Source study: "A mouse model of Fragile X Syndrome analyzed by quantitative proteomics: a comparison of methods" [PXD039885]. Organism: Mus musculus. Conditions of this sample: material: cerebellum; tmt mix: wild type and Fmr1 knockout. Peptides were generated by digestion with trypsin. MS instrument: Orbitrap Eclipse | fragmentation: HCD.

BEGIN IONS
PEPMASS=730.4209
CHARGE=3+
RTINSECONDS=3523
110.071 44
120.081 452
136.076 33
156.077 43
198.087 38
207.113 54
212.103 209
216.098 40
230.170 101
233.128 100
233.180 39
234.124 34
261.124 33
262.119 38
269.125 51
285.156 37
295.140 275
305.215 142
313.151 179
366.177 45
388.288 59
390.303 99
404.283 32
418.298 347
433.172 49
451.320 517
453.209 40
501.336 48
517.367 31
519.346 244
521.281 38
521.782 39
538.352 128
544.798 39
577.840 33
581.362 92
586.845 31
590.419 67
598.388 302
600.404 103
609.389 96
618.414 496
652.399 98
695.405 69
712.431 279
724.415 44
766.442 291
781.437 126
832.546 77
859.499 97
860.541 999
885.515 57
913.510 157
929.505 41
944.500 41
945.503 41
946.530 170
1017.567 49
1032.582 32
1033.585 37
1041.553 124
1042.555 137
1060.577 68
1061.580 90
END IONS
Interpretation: [+304.2071]-LTVLEPNTASFNFK[+304.2071]
Probability correct: 99%
Chemical formula: C89[13C]14H163N19[15N]4O28; Calculated monoisotopic mass: 2188.2389 Da; Bond coverage: 10 of 13; Protein match: Phosphatidylinositol-3,5-bisphosphate 3-phosphatase MTMR6 (Mtmr6, Q8VE11); Position in protein: 480-493; Organism: Mus musculus; Observed mass: 2188.241 Da; Residues the ladder does not order: L4-E5, P6-T8
Annotated peaks: 860.541 -> b5 | 451.320 -> y1 | 618.414 -> b3 | 120.081 -> Imm-F | 418.298 -> b1 | 598.388 -> y2 | 712.431 -> y3 | 295.140 -> PNT-18 internal | 519.346 -> b2 | 212.103 -> PN internal | 313.151 -> PNT internal | 946.530 -> y5 | 305.215 -> cleaved tag | 600.404 -> b3-18 | 390.303 -> a1 | 859.499 -> y4 | 581.362 -> y2-17 | 832.546 -> a5 | 695.405 -> y3-17 | 590.419 -> a3 | 1017.567 -> y6 | 501.336 -> b2-18 | 724.415 -> p-18^3 | 929.505 -> y5-17 | 216.098 -> NT internal | 262.119 -> FN internal | 198.087 -> NT-18 internal | 234.124 -> FN-28 internal